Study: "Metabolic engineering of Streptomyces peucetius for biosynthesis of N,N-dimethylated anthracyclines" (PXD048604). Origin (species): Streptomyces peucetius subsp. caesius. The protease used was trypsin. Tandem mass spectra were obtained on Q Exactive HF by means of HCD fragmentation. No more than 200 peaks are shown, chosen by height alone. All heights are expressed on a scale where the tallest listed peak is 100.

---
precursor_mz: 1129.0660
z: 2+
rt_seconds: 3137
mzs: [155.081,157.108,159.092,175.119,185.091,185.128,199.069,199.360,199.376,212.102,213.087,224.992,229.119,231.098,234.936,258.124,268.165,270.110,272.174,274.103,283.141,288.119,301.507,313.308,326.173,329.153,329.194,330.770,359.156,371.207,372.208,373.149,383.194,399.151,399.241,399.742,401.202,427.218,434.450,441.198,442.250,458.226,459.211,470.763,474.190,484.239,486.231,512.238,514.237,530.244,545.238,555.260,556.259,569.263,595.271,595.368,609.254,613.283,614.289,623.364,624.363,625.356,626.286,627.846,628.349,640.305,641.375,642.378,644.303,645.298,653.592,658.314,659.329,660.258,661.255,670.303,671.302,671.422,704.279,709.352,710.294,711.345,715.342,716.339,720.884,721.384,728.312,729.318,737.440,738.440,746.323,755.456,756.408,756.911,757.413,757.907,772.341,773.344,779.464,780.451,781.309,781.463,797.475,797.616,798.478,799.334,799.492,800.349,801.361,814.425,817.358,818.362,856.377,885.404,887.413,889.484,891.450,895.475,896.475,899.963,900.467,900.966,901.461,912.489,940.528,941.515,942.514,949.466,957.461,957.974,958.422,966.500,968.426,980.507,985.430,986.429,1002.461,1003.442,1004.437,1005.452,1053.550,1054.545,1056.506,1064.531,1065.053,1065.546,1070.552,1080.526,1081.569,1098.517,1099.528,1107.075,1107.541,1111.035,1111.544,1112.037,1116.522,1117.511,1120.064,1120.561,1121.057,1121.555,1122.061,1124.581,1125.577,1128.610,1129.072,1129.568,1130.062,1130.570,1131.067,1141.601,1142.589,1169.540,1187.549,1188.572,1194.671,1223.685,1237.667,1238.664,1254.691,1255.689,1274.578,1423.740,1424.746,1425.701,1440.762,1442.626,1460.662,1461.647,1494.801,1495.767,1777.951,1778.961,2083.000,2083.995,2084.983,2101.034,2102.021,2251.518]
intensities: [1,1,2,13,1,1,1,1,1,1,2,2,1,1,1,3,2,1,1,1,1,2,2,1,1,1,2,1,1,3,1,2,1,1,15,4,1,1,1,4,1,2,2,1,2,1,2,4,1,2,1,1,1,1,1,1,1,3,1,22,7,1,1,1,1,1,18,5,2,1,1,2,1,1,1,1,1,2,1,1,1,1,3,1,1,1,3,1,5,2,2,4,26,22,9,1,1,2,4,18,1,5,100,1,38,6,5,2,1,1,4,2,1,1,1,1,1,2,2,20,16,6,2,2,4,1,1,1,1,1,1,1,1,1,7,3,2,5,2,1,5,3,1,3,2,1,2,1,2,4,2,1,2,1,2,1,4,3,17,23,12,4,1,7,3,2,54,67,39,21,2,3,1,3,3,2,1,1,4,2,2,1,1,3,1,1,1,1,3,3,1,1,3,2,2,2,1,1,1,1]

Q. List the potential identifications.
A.
- ETLDATDAWLASADPNAALRR 0.99

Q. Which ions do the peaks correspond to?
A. 157.108 -> y1-18 | 159.092 -> imm(W) | 175.119 -> y1 | 185.128 -> int(LA) | 212.102 -> int(PN) | 213.087 -> b2-18 | 229.119 -> int(LD) | 231.098 -> b2 | 258.124 -> int(AW) | 270.110 -> int(DAT-18) | 274.103 -> int(SAD) | 283.141 -> int(PNA) | 288.119 -> int(DAT) | 326.173 -> b3-18 | 359.156 -> int(ATDA) | 371.207 -> int(AWL) | 372.208 -> int(AWL)+i | 373.149 -> int(DAW) | 401.202 -> int(TLDA) | 441.198 -> b4-18 | 459.211 -> b4 | 486.231 -> int(DAWL) | 512.238 -> b5-18 | 530.244 -> b5 | 613.283 -> b6-18 | 614.289 -> b6-18+i | 623.364 -> int(PNAALR) | 624.363 -> int(PNAALR)+i | 627.846 -> y12^2 | 628.349 -> y12^2+i | 720.884 -> y13^2 | 721.384 -> y13^2+i | 728.312 -> b7-18 | 729.318 -> b7-18+i | 746.323 -> b7 | 756.408 -> y14^2 | 756.911 -> y14^2+i | 757.413 -> y14^2+2i | 780.451 -> y7-17 | 797.475 -> y7 | 798.478 -> y7+i | 799.334 -> b8-18 | 817.358 -> b8 | 818.362 -> b8+i | 891.450 -> y17-17^2 | 895.475 -> y8-17 | 896.475 -> y8-17+i | 899.963 -> y17^2 | 900.467 -> y17^2+i | 900.966 -> y17^2+2i | 901.461 -> y17^2+3i | 912.489 -> y8 | 957.461 -> y18^2 | 966.500 -> y9-17 | 985.430 -> b9-18 | 986.429 -> b9-18+i | 1003.442 -> b9 | 1004.437 -> b9+i | 1053.550 -> y10-17 | 1054.545 -> y10-17+i | 1064.531 -> y20^2 | 1070.552 -> y10 | 1098.517 -> b10-18 | 1099.528 -> b10-18+i | 1116.522 -> b10 | 1120.064 -> precursor-18^2 | 1120.561 -> precursor-18^2+i | 1121.057 -> precursor-18^2+2i | 1121.555 -> precursor-18^2+3i | 1124.581 -> y11-17 | 1125.577 -> y11-17+i | 1141.601 -> y11 | 1169.540 -> b11-18 | 1187.549 -> b11 | 1237.667 -> y12-17 | 1238.664 -> y12-17+i | 1254.691 -> y12 | 1255.689 -> y12+i | 1274.578 -> b12 | 1423.740 -> y13-17 | 1424.746 -> y13-17+i | 1440.762 -> y13 | 1442.626 -> b14-18 | 1460.662 -> b14 | 1494.801 -> y14-17 | 2083.000 -> b20 | 2083.995 -> b20+i | 2084.983 -> b20+2i

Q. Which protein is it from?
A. Aminopeptidase N (pepN, A0ABY6I568), residues 813 to 833.